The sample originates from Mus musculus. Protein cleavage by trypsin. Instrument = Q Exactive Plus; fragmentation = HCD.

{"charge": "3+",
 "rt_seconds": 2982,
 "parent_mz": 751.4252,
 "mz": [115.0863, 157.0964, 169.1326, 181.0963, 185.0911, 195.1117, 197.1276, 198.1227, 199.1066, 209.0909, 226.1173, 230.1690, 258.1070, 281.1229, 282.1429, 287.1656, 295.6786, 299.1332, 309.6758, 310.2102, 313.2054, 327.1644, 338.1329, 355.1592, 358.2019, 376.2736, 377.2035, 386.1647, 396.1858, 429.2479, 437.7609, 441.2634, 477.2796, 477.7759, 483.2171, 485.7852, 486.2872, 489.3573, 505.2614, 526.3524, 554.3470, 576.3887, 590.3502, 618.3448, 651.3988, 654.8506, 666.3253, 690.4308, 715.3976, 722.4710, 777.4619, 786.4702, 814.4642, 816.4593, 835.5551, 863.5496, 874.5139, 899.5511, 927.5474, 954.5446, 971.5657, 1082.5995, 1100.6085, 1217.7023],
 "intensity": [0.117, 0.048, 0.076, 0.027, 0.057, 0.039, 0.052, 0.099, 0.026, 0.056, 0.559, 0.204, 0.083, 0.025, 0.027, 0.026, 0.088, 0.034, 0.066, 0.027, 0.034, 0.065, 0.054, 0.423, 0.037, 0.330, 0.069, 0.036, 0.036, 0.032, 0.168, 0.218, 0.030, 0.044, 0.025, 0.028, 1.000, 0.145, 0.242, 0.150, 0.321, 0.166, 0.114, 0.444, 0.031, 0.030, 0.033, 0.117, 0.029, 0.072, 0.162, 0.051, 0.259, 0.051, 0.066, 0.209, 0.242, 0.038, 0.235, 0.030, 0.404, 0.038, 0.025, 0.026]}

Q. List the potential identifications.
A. [+229.1629]-M[+15.9949]QIPVLPQEPPSNSLK[+229.1629] (confident)

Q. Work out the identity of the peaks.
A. 486.2872 y7^2; 226.1173 internal PQ; 618.3448 b3; 355.1592 internal PQE; 971.5657 y7; 376.2736 y1; 554.3470 b3-64; 814.4642 b5; 505.2614 b2; 874.5139 y6; 927.5474 b6; 441.2634 b2-64; 863.5496 b6-64; 230.1690 whole tag; 437.7609 y6^2; 576.3887 y3; 777.4619 y5; 489.3573 y2; 690.4308 y4; 590.3502 a3; 198.1227 internal PQ-28; 258.1070 internal QE; 169.1326 internal PV-28; 377.2035 b1; 185.0911 internal PS; 197.1276 internal PV; 786.4702 a5; 157.0964 internal PS-28; 477.7759 y7-17^2; 195.1117 internal PP; 1082.5995 y8-18; 899.5511 a6; 386.1647 internal PSNS; 396.1858 internal PPSN; 299.1332 internal PSN; 429.2479 y6-17^2; 651.3988 b4-64; 954.5446 y7-17; 654.8506 y10-17^2; 477.2796 y7-18^2; 715.3976 b4; 310.2102 internal IPV; 282.1429 internal PPS; 1217.7023 b9-64; 483.2171 internal PPSNS; 1100.6085 y8; 281.1229 internal PSN-18

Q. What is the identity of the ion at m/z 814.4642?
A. The peak at m/z 814.4642 is assigned to b5, which represents the first 5 residues (MQIPV), charge 1+.

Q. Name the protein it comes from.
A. Transcriptional regulator Kaiso (Zbtb33, Q8BN78), residues 373 to 388.

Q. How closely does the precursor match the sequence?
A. The error is -5.1 ppm relative to the theoretical m/z of 751.4290.

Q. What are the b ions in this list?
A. b1, b2, b3, b4, b5 and b6.